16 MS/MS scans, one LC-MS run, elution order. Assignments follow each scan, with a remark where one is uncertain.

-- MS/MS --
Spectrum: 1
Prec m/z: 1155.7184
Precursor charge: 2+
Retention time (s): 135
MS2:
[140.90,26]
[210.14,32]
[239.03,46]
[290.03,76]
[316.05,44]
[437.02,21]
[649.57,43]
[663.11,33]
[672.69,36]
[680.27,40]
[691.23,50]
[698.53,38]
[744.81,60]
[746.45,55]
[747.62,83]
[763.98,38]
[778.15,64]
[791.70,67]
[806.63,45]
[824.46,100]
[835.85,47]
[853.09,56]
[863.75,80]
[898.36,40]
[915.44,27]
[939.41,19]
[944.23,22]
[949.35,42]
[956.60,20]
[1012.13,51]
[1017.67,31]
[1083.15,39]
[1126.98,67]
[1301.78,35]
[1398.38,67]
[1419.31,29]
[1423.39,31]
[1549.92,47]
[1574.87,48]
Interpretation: none found
Measured neutral mass: 2309.422 Da

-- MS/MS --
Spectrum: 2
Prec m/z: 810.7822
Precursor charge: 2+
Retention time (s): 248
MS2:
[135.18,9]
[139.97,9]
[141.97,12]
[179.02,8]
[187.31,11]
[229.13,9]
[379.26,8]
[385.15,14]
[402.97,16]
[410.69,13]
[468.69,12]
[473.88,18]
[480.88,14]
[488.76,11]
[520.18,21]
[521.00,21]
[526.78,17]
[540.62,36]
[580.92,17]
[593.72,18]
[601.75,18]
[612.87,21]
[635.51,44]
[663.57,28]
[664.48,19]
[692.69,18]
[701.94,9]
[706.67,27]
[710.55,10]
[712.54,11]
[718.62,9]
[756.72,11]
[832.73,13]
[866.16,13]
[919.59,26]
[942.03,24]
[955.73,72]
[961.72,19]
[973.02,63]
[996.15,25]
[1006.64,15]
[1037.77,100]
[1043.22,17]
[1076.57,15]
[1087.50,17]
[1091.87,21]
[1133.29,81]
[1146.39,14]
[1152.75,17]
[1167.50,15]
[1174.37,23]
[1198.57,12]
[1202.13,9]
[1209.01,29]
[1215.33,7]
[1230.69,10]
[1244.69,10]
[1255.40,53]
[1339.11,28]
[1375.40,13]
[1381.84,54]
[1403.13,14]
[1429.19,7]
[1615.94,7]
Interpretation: no peptide assigned
Measured neutral mass: 1619.550 Da

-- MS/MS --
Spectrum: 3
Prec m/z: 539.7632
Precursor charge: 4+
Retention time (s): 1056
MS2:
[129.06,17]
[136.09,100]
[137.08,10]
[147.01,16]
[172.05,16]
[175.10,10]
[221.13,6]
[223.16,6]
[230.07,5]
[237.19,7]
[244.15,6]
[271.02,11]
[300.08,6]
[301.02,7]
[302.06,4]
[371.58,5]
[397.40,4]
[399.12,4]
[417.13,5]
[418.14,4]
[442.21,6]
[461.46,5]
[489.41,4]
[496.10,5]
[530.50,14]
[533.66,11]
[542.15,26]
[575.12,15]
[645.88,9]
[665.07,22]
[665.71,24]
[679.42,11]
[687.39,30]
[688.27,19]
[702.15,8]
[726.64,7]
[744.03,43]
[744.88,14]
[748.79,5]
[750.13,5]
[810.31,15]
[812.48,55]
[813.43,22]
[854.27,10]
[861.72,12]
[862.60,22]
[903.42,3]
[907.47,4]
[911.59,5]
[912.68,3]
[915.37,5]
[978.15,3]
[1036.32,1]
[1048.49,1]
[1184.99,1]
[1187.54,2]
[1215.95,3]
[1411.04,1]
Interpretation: no peptide assigned
Measured neutral mass: 2155.024 Da

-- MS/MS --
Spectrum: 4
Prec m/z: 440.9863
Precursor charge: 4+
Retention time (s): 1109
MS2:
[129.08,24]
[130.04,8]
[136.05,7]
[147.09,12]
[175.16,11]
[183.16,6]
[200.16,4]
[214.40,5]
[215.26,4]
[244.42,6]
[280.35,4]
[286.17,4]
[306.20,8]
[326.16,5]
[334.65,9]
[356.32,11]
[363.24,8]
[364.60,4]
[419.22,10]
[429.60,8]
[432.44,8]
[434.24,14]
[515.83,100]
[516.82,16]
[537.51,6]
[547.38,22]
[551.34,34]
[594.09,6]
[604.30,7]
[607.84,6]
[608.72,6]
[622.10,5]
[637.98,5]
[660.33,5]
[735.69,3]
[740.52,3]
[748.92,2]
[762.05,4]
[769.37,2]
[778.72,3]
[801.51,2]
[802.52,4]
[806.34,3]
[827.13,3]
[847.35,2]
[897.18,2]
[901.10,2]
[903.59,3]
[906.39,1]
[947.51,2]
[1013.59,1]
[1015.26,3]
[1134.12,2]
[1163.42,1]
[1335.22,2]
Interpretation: RGERPDFGDAIIMRK
Conf.: 98%
Other contenders: none
Modified residues: none
Chemical formula: C75H125N25O22S
Theoretical neutral mass: 1759.9152 Da
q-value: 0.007
Protein's organism: Xenopus laevis
Measured neutral mass: 1759.916 Da
Fragment matches: 515.83 = b9++ | 551.34 = b10++ | 129.08 = a1 or y1-H2O | 547.38 = y4 | 434.24 = y3 | 147.09 = y1 | 356.32 = b6++ | 429.60 = b7++ | 607.84 = b11++ | 660.33 = y5 | 326.16 = b3-NH3 | 286.17 = y2-NH3 | 903.59 = y8

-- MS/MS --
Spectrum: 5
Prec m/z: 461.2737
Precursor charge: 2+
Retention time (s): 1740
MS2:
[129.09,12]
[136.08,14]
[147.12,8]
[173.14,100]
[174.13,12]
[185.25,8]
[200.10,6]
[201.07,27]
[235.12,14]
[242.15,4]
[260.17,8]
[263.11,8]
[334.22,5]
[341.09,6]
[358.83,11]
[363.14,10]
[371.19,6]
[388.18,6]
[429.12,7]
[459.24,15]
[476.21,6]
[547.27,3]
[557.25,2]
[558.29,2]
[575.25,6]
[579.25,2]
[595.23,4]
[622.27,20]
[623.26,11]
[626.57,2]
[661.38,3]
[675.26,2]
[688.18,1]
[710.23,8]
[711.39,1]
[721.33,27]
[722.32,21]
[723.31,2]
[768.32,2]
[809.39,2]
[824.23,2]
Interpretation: SIVYAQLK
Conf.: 95%
Other contenders: none
Modified residues: none
Chemical formula: C43H72N10O12
Theoretical neutral mass: 920.5331 Da
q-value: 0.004
Protein's organism: Xenopus laevis
Measured neutral mass: 920.533 Da
Fragment matches: 173.14 = a2 | 721.33 = y6 | 201.07 = b2 | 622.27 = y5 | 459.24 = y4 | 136.08 = Imm-Y | 129.09 = y1-H2O | 260.17 = y2 | 147.12 = y1 | 371.19 = y3-NH3 | 388.18 = y3 | 242.15 = y2-H2O

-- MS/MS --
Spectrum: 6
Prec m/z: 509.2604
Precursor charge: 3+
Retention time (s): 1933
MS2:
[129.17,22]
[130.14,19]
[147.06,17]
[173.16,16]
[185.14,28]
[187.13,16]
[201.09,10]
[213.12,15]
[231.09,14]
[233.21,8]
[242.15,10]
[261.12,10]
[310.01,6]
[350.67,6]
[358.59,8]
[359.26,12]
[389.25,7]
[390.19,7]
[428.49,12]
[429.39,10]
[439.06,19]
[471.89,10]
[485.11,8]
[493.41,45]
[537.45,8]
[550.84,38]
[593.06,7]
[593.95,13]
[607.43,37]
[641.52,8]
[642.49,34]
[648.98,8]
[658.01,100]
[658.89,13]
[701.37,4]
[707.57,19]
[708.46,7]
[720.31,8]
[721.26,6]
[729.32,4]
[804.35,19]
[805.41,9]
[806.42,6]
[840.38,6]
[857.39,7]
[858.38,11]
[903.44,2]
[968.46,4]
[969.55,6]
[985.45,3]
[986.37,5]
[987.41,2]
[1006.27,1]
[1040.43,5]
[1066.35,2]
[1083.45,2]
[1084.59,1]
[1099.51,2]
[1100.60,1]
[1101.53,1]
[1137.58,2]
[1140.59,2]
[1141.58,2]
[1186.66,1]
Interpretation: none found
Measured neutral mass: 1524.759 Da

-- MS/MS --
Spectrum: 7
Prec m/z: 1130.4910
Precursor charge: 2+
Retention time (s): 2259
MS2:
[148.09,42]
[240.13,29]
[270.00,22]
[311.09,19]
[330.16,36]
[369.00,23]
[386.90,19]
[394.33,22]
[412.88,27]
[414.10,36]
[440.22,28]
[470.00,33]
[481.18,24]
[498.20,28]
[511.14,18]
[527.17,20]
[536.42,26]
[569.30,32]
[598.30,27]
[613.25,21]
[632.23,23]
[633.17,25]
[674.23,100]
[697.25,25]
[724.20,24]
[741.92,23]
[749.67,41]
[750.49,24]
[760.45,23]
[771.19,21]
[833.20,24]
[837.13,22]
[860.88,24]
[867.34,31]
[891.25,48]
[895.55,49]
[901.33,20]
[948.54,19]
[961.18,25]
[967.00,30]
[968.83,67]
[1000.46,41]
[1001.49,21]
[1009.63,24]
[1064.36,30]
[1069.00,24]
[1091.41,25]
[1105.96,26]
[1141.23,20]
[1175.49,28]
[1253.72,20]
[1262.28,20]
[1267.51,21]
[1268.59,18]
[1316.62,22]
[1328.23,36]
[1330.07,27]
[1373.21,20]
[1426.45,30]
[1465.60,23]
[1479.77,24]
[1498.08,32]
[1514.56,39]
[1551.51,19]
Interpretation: AEEPAAPTQEATSESSPAAESAE
Conf.: 80%
Other contenders: none
Measured neutral mass: 2258.967 Da
Fragment matches: 674.23 = y7 | 895.55 = b9 | 148.09 = y1 | 330.16 = b3 | 569.30 = b6 | 1064.36 = y11 | 498.20 = b5 | 481.18 = b5-NH3

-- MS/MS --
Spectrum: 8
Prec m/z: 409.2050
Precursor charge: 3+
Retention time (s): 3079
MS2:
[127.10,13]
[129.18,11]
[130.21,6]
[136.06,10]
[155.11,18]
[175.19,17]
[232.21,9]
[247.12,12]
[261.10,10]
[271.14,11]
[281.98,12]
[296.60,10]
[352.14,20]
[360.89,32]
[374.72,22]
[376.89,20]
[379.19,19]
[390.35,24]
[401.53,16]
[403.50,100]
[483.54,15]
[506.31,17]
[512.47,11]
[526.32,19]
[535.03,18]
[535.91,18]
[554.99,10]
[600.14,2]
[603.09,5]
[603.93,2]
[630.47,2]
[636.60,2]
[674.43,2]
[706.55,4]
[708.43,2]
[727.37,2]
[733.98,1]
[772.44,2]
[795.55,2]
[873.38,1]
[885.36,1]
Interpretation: no confident match
Measured neutral mass: 1224.593 Da

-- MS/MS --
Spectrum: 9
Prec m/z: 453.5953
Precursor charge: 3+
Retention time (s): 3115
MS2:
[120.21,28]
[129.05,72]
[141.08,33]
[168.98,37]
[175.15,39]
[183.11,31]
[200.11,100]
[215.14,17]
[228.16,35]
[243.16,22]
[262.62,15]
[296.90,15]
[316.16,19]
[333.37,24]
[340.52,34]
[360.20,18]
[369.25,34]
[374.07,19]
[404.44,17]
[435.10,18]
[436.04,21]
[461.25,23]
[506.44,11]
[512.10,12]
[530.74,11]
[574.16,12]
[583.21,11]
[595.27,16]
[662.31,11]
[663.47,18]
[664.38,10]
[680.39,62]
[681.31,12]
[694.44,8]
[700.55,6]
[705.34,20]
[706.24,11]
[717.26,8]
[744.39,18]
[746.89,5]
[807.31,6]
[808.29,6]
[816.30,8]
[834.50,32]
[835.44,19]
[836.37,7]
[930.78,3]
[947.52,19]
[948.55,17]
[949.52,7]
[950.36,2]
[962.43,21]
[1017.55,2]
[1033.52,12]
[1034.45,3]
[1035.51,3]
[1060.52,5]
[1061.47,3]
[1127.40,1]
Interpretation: AAGVILEMIKEGK
Conf.: 99%
Other contenders: none
Modified residues: none
Chemical formula: C60H107N15O18S
Theoretical neutral mass: 1357.7639 Da
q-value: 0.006
Measured neutral mass: 1357.764 Da
Fragment matches: 200.11 = b3 | 129.05 = y1-H2O | 834.50 = y7 | 461.25 = y4 | 705.34 = y6 | 316.16 = y3-NH3 | 835.44 = y7 isotope | 947.52 = y8 | 530.74 = y9++ | 706.24 = y6 isotope | 1060.52 = y9 | 1061.47 = y9 isotope

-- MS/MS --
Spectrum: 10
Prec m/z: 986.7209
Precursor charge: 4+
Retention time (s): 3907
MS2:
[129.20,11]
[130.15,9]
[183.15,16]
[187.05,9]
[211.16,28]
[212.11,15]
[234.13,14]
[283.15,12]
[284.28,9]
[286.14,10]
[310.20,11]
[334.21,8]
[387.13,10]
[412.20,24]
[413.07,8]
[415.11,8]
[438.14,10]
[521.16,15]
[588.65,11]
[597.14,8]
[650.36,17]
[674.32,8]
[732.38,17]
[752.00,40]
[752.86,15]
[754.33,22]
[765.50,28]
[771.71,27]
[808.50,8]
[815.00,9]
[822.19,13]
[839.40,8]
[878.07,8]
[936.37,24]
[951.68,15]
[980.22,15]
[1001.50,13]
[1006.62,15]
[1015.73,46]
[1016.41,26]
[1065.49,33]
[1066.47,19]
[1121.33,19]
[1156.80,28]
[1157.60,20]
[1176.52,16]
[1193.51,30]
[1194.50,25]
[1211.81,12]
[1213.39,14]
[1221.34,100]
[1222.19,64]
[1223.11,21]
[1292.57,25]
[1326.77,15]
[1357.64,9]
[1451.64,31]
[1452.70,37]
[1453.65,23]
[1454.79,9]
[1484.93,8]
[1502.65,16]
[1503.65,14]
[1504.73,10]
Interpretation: EFGVQIKFPDREETPQGAPNAEPLVQENGDEGTESK as its M+1 isotope
Conf.: 90%
Other contenders: none
Modified residues: none
Chemical formula: C169H260N46O63
Theoretical neutral mass: 3941.8555 Da
Measured neutral mass: 3942.854 Da (M+1 peak)
Fragment matches: 1221.34 = b22++ | 1015.73 = b18++ | 752.00 = y14++ | 1065.49 = y10 | 1193.51 = y11 | 1156.80 = b21++ | 765.50 = y7 | 771.71 = b21+++ | 1194.50 = y11 isotope | 1292.57 = y12 | 936.37 = y9 | 1066.47 = y10 isotope | 1121.33 = b20++ | 650.36 = y6 | 1502.65 = y14 | 1176.52 = y11-NH3 | 1006.62 = b18-H2O++ | 521.16 = y5 | 951.68 = b16++ | 980.22 = b17++ | 1503.65 = y14 isotope | 234.13 = y2 | 129.20 = y1-H2O | 674.32 = b6 | 839.40 = b14++ | 415.11 = b4-H2O | 334.21 = b3

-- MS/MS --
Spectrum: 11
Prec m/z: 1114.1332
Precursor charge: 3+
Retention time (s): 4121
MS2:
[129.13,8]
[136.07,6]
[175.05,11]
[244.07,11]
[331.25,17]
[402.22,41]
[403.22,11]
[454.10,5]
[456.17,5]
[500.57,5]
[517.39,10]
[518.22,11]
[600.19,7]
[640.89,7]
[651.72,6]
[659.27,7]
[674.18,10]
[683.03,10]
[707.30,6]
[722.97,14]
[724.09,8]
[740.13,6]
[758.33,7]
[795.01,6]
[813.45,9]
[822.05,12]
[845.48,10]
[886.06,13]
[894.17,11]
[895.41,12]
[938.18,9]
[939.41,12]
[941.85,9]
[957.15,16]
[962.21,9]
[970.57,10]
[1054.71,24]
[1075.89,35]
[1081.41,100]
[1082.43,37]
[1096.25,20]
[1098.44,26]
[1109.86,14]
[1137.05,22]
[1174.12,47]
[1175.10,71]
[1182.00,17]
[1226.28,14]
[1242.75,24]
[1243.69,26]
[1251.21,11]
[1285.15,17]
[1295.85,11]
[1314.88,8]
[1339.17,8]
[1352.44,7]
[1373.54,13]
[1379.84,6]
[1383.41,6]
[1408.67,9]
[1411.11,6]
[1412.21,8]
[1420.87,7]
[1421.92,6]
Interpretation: unidentified
Measured neutral mass: 3339.378 Da

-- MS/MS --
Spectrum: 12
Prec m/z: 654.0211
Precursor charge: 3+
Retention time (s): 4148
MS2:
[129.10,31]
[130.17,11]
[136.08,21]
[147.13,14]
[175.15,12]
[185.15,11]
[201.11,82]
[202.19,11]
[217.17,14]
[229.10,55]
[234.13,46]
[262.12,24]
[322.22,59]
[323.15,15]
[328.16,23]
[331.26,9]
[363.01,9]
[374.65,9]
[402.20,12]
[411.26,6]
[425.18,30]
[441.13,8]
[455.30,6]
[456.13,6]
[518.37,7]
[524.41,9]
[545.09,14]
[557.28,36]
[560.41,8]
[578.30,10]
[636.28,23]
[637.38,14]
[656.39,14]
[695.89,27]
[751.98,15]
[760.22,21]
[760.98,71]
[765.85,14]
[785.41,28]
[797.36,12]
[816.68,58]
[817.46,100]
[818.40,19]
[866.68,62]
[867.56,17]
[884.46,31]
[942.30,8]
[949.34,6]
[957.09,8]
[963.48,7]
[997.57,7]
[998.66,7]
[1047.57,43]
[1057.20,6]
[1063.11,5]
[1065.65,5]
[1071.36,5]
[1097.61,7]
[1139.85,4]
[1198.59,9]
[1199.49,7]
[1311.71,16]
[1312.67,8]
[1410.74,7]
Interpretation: no confident match
Measured neutral mass: 1959.041 Da

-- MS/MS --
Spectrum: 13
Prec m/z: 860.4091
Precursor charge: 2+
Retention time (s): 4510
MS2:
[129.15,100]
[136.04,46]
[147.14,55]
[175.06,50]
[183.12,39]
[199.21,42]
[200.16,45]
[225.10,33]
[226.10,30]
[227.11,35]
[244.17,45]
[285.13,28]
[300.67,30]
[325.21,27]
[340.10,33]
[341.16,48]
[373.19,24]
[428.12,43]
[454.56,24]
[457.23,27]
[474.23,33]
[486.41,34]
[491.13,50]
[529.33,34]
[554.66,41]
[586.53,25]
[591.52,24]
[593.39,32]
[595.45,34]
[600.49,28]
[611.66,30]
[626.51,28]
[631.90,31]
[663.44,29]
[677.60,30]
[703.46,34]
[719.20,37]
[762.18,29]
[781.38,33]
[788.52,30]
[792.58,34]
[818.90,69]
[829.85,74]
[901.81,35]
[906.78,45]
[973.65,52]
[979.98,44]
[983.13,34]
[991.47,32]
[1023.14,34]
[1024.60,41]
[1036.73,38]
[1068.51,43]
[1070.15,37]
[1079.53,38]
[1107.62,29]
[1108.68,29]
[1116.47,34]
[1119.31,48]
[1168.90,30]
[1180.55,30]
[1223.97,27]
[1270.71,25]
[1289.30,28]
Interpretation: not identified
Measured neutral mass: 1718.804 Da

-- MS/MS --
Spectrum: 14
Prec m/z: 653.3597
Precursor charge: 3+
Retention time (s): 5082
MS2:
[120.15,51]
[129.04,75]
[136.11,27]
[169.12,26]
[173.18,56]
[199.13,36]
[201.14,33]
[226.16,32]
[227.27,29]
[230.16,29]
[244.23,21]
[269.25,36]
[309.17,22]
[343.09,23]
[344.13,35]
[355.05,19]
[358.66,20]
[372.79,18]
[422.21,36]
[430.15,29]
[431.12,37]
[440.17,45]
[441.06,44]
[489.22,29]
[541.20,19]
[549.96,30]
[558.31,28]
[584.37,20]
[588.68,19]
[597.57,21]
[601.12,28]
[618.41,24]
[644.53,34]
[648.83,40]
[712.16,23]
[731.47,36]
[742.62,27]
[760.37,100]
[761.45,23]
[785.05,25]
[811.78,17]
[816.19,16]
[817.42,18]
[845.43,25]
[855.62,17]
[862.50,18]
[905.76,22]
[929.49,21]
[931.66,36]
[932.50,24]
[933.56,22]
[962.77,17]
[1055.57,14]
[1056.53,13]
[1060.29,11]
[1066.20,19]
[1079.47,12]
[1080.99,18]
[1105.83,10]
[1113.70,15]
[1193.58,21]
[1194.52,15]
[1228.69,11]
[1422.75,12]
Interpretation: no reliable match
Measured neutral mass: 1957.057 Da

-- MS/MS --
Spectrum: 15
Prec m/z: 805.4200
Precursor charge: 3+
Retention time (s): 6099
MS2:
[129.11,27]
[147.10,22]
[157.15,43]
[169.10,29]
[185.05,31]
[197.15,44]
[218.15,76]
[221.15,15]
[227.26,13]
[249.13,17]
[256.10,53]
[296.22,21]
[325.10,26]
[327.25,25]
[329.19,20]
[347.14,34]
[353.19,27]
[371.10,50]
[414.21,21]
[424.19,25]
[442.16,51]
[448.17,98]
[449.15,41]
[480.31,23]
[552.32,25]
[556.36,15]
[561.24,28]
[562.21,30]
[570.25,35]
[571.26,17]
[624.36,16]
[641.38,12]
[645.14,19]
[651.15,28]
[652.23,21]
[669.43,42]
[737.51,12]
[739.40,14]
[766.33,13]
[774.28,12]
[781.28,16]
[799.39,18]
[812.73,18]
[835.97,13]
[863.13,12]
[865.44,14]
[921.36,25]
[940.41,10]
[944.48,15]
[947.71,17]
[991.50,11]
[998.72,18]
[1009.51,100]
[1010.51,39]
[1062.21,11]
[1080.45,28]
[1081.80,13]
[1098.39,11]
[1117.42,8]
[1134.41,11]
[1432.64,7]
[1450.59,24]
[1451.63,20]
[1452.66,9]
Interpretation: KQNANLQTAIAEAEQRGEMALK
Conf.: 50%
Other contenders: none
Measured neutral mass: 2413.238 Da
Fragment matches: 442.16 = b4 | 371.10 = b3 | 669.43 = b6 | 129.11 = b2++ or y1-H2O | 353.19 = b3-H2O | 424.19 = b4-H2O | 147.10 = y1 | 414.21 = a4 | 296.22 = y5++ | 799.39 = prec-H2O+++ | 556.36 = b5 | 1134.41 = b21++ or y21-H2O++

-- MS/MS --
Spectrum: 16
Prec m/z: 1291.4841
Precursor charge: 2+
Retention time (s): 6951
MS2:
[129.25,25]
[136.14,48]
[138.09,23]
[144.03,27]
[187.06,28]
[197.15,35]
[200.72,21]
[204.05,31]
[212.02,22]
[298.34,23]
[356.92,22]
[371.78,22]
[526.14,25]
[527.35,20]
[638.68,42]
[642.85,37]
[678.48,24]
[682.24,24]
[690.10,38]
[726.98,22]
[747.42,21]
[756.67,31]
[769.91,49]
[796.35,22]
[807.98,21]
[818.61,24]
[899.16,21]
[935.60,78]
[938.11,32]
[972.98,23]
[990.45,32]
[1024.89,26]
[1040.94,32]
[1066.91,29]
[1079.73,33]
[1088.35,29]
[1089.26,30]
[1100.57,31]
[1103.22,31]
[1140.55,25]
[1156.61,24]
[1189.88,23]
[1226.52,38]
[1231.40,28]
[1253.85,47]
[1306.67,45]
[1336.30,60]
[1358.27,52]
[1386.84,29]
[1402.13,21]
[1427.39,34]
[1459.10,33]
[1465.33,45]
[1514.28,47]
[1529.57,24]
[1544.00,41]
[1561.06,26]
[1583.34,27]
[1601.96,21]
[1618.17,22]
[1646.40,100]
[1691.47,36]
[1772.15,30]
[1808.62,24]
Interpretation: unidentified
Measured neutral mass: 2580.954 Da

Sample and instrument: The sample was taken from Xenopus laevis. Experimental condition: material: egg extract; extract: biotinylated H3.3 N-terminal tail peptide pull-down, streptavidin beads. Enzyme used for proteolysis: trypsin. Acquired on Orbitrap Fusion with HCD. Fragment m/z values are accurate only to about 0.5.